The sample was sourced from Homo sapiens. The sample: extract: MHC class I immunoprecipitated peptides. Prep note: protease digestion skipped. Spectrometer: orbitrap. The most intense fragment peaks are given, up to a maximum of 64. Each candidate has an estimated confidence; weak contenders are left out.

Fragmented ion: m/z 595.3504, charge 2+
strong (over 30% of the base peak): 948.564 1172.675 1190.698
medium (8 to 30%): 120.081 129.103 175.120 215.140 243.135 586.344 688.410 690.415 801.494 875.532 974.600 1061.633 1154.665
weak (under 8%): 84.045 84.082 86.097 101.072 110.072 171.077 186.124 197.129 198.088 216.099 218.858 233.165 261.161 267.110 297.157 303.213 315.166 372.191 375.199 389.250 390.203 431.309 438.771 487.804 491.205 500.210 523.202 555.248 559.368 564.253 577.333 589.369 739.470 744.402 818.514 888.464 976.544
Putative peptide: QSVGKTSLITR (prob. 99%)
Chemical formula: C50H92N16O17
Share of listed intensity explained: 28%
Cleavages seen: 8 of 10
Order not shown by the fragments: S7-L8, I9-T10
Peak assignments: immonium Q-17 (84.045), immonium K-17 (84.082), immonium L/I (86.097), a1 (101.072), y1 (175.120), b2-18 (198.088), b2 (216.099), b3-18 (297.157), b3 (315.166), b4 (372.191), y3 (389.250), y9^2 (487.804), p-18^2 (586.344), y5 (589.369), y6 (690.415), y7 (818.514), y8 (875.532), y9 (974.600), y10 (1061.633)
Another precursor seems to contribute: ELFIEQKKR/2 at m/z 595.85, with b2 (243.135), y2 (303.213), b3 (390.203), y3 (431.309), y4 (559.368), y5 (688.410), y6 (801.494), y7 (948.564)